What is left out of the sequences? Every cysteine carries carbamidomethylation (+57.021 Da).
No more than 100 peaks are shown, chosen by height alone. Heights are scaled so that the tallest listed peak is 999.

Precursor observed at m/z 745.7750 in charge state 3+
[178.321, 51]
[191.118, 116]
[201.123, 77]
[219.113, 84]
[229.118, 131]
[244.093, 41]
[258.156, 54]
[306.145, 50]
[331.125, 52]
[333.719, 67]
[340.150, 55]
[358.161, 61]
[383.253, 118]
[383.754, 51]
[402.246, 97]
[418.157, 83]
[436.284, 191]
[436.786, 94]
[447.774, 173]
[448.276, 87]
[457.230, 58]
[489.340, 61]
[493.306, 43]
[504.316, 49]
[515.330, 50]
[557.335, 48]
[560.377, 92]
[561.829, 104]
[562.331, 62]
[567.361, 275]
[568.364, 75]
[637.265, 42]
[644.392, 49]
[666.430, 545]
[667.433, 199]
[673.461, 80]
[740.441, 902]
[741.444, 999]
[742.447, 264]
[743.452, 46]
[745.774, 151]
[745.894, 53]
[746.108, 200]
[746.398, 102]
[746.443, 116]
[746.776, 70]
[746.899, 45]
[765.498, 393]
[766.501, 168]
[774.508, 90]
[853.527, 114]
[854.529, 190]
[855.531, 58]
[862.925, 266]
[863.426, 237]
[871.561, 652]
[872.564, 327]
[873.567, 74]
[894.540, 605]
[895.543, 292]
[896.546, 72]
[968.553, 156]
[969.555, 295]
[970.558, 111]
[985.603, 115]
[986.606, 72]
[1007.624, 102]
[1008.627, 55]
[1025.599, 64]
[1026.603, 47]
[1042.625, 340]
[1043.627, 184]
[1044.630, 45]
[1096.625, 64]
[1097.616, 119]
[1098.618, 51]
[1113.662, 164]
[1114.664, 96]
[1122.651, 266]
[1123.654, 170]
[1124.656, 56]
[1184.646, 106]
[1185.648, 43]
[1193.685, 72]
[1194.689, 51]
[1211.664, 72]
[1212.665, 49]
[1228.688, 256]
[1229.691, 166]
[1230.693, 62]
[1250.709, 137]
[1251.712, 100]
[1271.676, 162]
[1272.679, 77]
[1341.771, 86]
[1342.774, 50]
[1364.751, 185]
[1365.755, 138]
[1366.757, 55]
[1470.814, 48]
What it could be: {"TRPLVVVELDAGNPTLATLKK": 0.99}
Chemical formula: C100H175N27O30
Theoretical neutral mass: 2234.2998 Da
Precursor mass error: +1.5 ppm
Explained intensity: 66%
Bond coverage: 14 of 20
Neutral mass: 2234.303 Da
Order taken from the database: T1-R2, P3-V5, T18-K21
Fragment matches: 489.34 (y(4)+); 560.38 (y(5)+); 673.46 (y(6)+); 774.51 (y(7)+); 871.56 (y(8)+); 436.28 (y(8)++); 985.60 (y(9)+); 493.31 (y(9)++); 1042.63 (y(10)+); 1113.66 (y(11)+); 557.34 (y(11)++); 1228.69 (y(12)+); 1341.77 (y(13)+); 1470.81 (y(14)+); 258.16 (b(2)+); 567.36 (b(5)+); 666.43 (b(6)+); 333.72 (b(6)++); 765.50 (b(7)+); 383.25 (b(7)++); 894.54 (b(8)+); 447.77 (b(8)++); 1007.62 (b(9)+); 504.32 (b(9)++); 1122.65 (b(10)+); 561.83 (b(10)++); 1193.69 (b(11)+); 1250.71 (b(12)+); 1364.75 (b(13)+); 854.53 (y(8)-NH3+); 1025.60 (y(10)-NH3+); 1211.66 (y(12)-NH3+); 745.77 (prec+++); 201.12 (int(VE-CO)); 229.12 (int(VE)); 244.09 (int(DAG)); 340.15 (int(ELD-H2O)); 358.16 (int(ELD)); 457.23 (int(VELD)); 383.75 (b(7)++ iso1); 436.79 (y(8)++ iso1); 448.28 (b(8)++ iso1); 562.33 (b(10)++ iso1); 568.36 (b(5)+ iso1); 667.43 (b(6)+ iso1); 746.11 (prec+++ iso1); 746.44 (prec+++ iso2); 746.78 (prec+++ iso3); 766.50 (b(7)+ iso1); 855.53 (y(8)-NH3+ iso1); 872.56 (y(8)+ iso1); 873.57 (y(8)+ iso2); 895.54 (b(8)+ iso1); 896.55 (b(8)+ iso2); 986.61 (y(9)+ iso1); 1008.63 (b(9)+ iso1); 1026.60 (y(10)-NH3+ iso1); 1043.63 (y(10)+ iso1); 1044.63 (y(10)+ iso2); 1114.66 (y(11)+ iso1); 1123.65 (b(10)+ iso1); 1124.66 (b(10)+ iso2); 1194.69 (b(11)+ iso1); 1212.67 (y(12)-NH3+ iso1); 1229.69 (y(12)+ iso1); 1230.69 (y(12)+ iso2); 1251.71 (b(12)+ iso1); 1342.77 (y(13)+ iso1); 1365.76 (b(13)+ iso1); 1366.76 (b(13)+ iso2)
Likely co-fragmented peptide: AFSSQDLPGAIGGIR (2+), giving 219.11 (b(2)+); 306.15 (b(3)+); 402.25 (y(4)+); 515.33 (y(5)+); 740.44 (y(8)+); 853.53 (y(9)+); 968.55 (y(10)+)

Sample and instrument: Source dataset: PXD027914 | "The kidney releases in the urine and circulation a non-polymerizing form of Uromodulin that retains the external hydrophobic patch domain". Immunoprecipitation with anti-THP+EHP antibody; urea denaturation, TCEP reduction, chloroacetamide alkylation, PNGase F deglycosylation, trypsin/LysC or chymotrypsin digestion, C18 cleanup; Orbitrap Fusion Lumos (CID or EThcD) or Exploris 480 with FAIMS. Sample conditions: organism: Homo sapiens; method: Orbitrap Fusion Lumos, trypsin digest, EThcD. The peptides result from digestion with trypsin. Fragmentation by HCD.